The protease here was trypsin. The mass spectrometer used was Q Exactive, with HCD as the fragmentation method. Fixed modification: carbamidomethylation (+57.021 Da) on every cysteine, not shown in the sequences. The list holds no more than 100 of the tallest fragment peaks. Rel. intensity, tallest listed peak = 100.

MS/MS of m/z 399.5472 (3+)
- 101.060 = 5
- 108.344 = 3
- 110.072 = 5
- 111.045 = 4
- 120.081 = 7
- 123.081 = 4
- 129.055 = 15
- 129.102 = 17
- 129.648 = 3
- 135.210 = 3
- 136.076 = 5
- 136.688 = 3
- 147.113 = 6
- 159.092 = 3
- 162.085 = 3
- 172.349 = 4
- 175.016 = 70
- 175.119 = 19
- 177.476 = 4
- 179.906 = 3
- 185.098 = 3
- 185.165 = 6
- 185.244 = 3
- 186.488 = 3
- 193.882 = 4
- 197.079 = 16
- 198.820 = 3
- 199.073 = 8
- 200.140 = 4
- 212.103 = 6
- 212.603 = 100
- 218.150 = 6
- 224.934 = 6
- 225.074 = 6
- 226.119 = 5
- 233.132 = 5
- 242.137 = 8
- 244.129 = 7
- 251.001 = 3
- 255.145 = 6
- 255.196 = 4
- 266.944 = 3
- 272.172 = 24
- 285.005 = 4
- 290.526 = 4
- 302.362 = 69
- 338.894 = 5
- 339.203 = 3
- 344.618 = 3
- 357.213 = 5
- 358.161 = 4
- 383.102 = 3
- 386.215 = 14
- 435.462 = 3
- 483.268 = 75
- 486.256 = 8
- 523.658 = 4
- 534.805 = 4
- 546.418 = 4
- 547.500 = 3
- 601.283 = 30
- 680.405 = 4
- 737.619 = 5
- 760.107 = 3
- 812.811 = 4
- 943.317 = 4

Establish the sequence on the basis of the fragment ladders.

The precursor's neutral mass is 1195.620 Da, given m/z 399.5472 and charge 3+.

y ladder, starting at 19.018 for water plus a proton, read from the C-terminus:
y1 175.119: +156.101 = R
y2 272.172: +97.053 = P
y3 386.215: +114.043 = N
y4 483.268: +97.053 = P
Whole peptide (MH+) minus the last y ion: 713.36 = an open gap

b series | from N-terminus | start H+ (1.007):
b2 244.129: +243.122 = possibly D + K, or R + S
b3 357.213: +113.084 = L/I
b4 486.256: +129.043 = E
b5 601.283: +115.027 = D

The complement of y 483.268 lies 113.08 from b 601.283: L/I

Partial sequence: {243.122}LEDLPNPR. Mass does not tell L from I, so L stands for either.

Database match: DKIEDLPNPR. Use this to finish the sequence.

DK weighs 243.122, for the gap of 243.122.
The whole peptide comes to 1195.620 Da, against 1195.620 measured.

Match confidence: 99%
Labelled peaks:
175.119	y1
185.098	y3-NH3++
226.119	b2-H2O
242.137	y4++
244.129	b2
255.145	y2-NH3
272.172	y2
339.203	b3-H2O
357.213	b3
358.161	int. IED
386.215	y3
483.268	y4
486.256	b4
601.283	b5